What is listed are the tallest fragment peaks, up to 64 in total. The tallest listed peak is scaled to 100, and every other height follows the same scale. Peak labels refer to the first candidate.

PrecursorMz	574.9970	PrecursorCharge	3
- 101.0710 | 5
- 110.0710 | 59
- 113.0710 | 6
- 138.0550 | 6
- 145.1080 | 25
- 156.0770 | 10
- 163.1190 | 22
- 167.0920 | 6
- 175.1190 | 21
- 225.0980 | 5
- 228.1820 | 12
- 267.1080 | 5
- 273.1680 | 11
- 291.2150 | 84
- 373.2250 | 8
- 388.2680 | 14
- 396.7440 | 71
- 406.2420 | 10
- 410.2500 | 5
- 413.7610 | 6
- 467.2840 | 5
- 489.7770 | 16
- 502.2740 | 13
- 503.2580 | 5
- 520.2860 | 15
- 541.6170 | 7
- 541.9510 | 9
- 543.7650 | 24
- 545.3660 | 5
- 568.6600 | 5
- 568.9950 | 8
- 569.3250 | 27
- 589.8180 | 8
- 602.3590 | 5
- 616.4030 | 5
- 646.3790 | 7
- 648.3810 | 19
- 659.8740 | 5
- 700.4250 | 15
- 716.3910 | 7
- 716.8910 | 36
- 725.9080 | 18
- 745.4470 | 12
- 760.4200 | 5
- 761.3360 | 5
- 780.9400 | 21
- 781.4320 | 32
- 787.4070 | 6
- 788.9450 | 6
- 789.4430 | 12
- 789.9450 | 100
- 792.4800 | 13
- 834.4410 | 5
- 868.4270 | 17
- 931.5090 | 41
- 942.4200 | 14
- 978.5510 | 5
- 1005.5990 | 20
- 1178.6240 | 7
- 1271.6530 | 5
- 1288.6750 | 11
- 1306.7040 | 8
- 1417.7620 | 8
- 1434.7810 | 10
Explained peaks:
101.0710  Q immonium
145.1080  tag ion
273.1680  b1
291.2150  y1
373.2250  b4^2
396.7440  y4^2
406.2420  y2
489.7770  y6^2
502.2740  y3-18
503.2580  y3-17
520.2860  y3
545.3660  b2
568.9950  prec-18^3
569.3250  prec-17^3
589.8180  y8^2
602.3590  b7^2
616.4030  b3
716.8910  b9^2
725.9080  y9^2
745.4470  b4
792.4800  y4
931.5090  b6
978.5510  y6
1178.6240  y8
Rank 1: [+144.1021]-QK[+144.1021]AEADK[+144.1021]NDK[+144.1021] (very high)
Theoretical neutral mass: 1721.9759 Da; Precursor error: -3.9 ppm; Share of listed intensity explained: 44%; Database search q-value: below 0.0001; Order not fixed by the main ion series: A5-D6

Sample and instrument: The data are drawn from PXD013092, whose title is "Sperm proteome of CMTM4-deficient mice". Taxonomy: Mus musculus. enzyme=trypsin. The instrument in this experiment was Q Exactive.